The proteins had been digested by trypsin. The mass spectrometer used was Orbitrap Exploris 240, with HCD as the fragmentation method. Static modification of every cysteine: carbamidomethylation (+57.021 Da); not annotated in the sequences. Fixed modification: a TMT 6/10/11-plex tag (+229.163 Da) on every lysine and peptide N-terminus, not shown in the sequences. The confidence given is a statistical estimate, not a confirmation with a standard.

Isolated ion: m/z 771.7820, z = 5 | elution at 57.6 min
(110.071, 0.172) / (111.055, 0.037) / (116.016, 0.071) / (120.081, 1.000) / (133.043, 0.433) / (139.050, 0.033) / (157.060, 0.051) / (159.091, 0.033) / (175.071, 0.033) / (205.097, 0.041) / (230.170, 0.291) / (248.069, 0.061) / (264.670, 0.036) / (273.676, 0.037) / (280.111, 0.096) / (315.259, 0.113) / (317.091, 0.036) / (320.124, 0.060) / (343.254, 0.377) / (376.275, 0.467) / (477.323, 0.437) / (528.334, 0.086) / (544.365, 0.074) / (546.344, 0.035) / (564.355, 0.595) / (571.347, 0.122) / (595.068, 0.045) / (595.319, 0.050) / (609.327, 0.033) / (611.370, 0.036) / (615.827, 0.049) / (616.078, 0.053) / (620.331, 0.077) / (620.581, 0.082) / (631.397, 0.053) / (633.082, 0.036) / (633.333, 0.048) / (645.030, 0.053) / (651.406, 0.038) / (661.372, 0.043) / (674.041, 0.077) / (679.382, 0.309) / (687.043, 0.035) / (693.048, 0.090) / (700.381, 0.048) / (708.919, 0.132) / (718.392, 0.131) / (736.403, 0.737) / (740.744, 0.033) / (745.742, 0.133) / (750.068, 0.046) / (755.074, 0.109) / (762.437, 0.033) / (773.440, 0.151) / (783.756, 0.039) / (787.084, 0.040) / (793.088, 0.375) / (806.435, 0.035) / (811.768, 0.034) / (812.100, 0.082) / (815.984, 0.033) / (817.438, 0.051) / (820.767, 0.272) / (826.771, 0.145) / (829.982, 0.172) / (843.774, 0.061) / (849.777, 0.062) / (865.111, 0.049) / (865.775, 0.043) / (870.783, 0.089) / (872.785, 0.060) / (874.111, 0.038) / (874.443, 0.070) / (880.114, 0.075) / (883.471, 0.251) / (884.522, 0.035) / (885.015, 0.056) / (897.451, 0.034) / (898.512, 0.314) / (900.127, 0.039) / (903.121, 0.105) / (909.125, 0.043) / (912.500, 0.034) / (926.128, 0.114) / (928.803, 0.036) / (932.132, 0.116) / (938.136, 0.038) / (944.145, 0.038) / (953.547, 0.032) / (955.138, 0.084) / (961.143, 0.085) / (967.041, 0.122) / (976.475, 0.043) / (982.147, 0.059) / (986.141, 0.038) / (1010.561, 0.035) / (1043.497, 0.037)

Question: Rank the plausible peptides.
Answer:
* LPMPYLKDELHHSGWNTCSSCFGDSTK | confident

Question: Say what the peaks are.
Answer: 110.07 [immonium H], 120.08 [immonium F], 133.04 [immonium C(cam)], 157.06 [int SS-H2O], 159.09 [immonium W], 175.07 [int SS], 205.10 [int FG], 230.17 [cleaved tag], 248.07 [int CS], 273.68 [y3-H2O++], 315.26 [a1+], 320.12 [int FGD], 343.25 [b1+], 376.28 [y1+], 477.32 [y2+], 546.34 [y3-H2O+], 564.36 [y3+], 571.35 [b3+], 645.03 [b12+++], 651.41 [b7++], 661.37 [y4-H2O+], 674.04 [b13+++], 679.38 [y4+], 693.05 [b14+++], 708.92 [b8++], 718.39 [y5-H2O+], 736.40 [y5+], 755.07 [b15+++], 773.44 [b9++], 793.09 [b16+++], 826.77 [b17+++], 829.98 [b10++], 880.11 [b18+++], 883.47 [y6+], 898.51 [b11++], 909.13 [b19+++], 938.14 [b20+++], 967.04 [b12++], 1010.56 [b13++], 1043.50 [y7+]